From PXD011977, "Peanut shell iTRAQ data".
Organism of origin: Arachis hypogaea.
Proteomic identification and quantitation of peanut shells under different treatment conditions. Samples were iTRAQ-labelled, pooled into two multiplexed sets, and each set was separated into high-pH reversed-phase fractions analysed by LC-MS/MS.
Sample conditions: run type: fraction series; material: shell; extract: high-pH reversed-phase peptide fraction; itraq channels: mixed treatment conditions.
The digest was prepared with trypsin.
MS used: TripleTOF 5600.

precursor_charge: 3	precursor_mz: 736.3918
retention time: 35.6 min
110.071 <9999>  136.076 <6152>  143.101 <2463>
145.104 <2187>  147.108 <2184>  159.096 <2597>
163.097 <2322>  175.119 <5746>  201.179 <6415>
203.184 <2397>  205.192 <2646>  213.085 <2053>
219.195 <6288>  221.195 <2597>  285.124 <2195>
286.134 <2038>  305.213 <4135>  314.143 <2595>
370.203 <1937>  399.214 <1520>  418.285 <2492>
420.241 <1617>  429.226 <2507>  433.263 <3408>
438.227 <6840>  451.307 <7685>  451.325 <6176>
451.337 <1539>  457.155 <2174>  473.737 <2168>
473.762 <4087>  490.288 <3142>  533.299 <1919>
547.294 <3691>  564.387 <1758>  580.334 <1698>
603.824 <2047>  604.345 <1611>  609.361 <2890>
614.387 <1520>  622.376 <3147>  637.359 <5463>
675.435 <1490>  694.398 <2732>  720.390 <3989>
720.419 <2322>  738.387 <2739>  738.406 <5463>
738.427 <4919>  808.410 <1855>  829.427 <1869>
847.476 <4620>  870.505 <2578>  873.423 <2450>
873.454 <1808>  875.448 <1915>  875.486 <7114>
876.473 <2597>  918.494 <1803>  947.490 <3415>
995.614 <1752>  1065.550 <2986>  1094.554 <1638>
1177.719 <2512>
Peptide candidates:
#1 [iTRAQ8plex]-QGFTHAFLMTFGNK[iTRAQ8plex], 65%
#2 [iTRAQ8plex]-QGFTHAFLMTFNGK[iTRAQ8plex], 30%
The evidence is split between these peptides.
Measured neutral mass: 2206.154 Da
What each peak is for the leading candidate:
110.071 <9999>[Imm-H]  136.076 <6152>[unassigned]  143.101 <2463>[unassigned]
145.104 <2187>[unassigned]  147.108 <2184>[unassigned]  159.096 <2597>[unassigned]
163.097 <2322>[unassigned]  175.119 <5746>[unassigned]  201.179 <6415>[unassigned]
203.184 <2397>[unassigned]  205.192 <2646>[unassigned]  213.085 <2053>[unassigned]
219.195 <6288>[unassigned]  221.195 <2597>[unassigned]  285.124 <2195>[unassigned]
286.134 <2038>[unassigned]  305.213 <4135>[whole tag]  314.143 <2595>[unassigned]
370.203 <1937>[unassigned]  399.214 <1520>[unassigned]  418.285 <2492>[unassigned]
420.241 <1617>[unassigned]  429.226 <2507>[b5-H2O++]  433.263 <3408>[b1+]
438.227 <6840>[unassigned]  451.307 <7685>[unassigned]  451.325 <6176>[y1+]
451.337 <1539>[unassigned]  457.155 <2174>[unassigned]  473.737 <2168>[unassigned]
473.762 <4087>[b6++]  490.288 <3142>[b2+]  533.299 <1919>[unassigned]
547.294 <3691>[b7++]  564.387 <1758>[unassigned]  580.334 <1698>[unassigned]
603.824 <2047>[b8++]  604.345 <1611>[unassigned]  609.361 <2890>[a3+]
614.387 <1520>[unassigned]  622.376 <3147>[y3+]  637.359 <5463>[b3+]
675.435 <1490>[unassigned]  694.398 <2732>[unassigned]  720.390 <3989>[b4-H2O+]
720.419 <2322>[unassigned]  738.387 <2739>[unassigned]  738.406 <5463>[b4+]
738.427 <4919>[unassigned]  808.410 <1855>[unassigned]  829.427 <1869>[unassigned]
847.476 <4620>[unassigned]  870.505 <2578>[y5+]  873.423 <2450>[unassigned]
873.454 <1808>[unassigned]  875.448 <1915>[unassigned]  875.486 <7114>[unassigned]
876.473 <2597>[unassigned]  918.494 <1803>[unassigned]  947.490 <3415>[unassigned]
995.614 <1752>[unassigned]  1065.550 <2986>[unassigned]  1094.554 <1638>[unassigned]
1177.719 <2512>[unassigned]